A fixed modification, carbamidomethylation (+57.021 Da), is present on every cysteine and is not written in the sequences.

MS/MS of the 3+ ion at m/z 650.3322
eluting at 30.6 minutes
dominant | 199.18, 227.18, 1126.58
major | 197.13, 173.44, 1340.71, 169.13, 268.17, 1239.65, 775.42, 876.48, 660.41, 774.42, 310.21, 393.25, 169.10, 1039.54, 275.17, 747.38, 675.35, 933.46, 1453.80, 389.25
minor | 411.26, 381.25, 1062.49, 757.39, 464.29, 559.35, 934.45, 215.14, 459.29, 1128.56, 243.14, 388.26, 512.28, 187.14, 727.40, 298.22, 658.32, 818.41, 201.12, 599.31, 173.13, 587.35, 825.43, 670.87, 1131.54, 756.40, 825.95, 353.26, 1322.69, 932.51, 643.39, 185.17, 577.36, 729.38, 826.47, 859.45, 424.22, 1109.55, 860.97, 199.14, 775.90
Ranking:
#1 [Acetyl]-KNNLYVIEDACQAIGAK | 0.80
#2 anything else | 0.20
Matched peaks: 201.12 y2-NH3 | 275.17 y3 | 388.26 y4 | 459.29 y5 | 512.28 b4 | 587.35 y6 | 658.32 b5-NH3 | 675.35 b5 | 747.38 y7 | 756.40 b6-H2O | 757.39 b6-NH3 | 774.42 b6 | 775.90 y14(2+) | 818.41 y8 | 1062.49 y10

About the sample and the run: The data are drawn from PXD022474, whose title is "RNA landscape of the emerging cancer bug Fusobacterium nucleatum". The sample material stems from Fusobacterium nucleatum subsp. nucleatum ATCC 23726. The study maps the RNA landscape of Fusobacterium nucleatum and tests the regulatory sRNA FoxI by proteomics. Total protein or outer membrane fractions were analysed from bacteria carrying an empty vector, a FoxI overexpression plasmid, or a plasmid expressing the mutant FoxI-3C, with a gel region of interest analysed. The sample: strain: ATCC 23726. The proteins underwent trypsin digestion. MS instrument: Orbitrap Fusion | fragmentation: HCD.